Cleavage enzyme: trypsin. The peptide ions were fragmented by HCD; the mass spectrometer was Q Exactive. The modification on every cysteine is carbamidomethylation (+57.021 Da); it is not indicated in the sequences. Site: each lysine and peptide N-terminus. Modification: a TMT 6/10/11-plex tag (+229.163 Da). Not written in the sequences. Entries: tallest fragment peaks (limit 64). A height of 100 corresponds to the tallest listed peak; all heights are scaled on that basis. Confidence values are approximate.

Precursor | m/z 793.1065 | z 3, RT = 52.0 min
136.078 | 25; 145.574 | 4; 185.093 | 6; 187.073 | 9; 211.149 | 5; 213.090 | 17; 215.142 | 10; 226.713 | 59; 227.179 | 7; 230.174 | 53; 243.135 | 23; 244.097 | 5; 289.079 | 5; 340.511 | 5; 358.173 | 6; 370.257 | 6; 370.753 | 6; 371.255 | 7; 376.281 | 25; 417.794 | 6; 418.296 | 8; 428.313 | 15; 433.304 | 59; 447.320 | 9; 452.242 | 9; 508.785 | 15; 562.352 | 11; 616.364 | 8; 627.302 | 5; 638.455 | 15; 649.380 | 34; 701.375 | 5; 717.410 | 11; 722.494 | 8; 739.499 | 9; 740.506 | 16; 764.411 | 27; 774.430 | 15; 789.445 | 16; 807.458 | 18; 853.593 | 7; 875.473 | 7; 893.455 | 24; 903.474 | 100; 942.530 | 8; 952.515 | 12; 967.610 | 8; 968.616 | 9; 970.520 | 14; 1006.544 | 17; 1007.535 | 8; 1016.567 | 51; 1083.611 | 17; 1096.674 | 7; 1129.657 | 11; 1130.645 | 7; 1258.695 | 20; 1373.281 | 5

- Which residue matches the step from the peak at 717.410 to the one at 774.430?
  The gap is 57.020, which matches glycine (G), residue mass 57.021.

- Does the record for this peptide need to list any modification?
  No, none.

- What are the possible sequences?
  1. LSGETGEILEILEDSEGK, confident

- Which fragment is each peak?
  903.474 is b7 | 433.304 is y2 | 230.174 is tag ion | 1016.567 is b8 | 649.380 is y4 | 764.411 is y5 | 376.281 is y1 | 893.455 is y6 | 243.135 is internal EI | 1258.695 is b10 | 1006.544 is y7 | 774.430 is b6 | 1129.657 is b9 | 562.352 is y3 | 717.410 is b5 | 215.142 is internal EI-28 | 187.073 is internal GE | 616.364 is b4 | 1007.535 is y7+i | 1130.645 is b9+i | 875.473 is a7 | 227.179 is internal IL | 358.173 is internal LED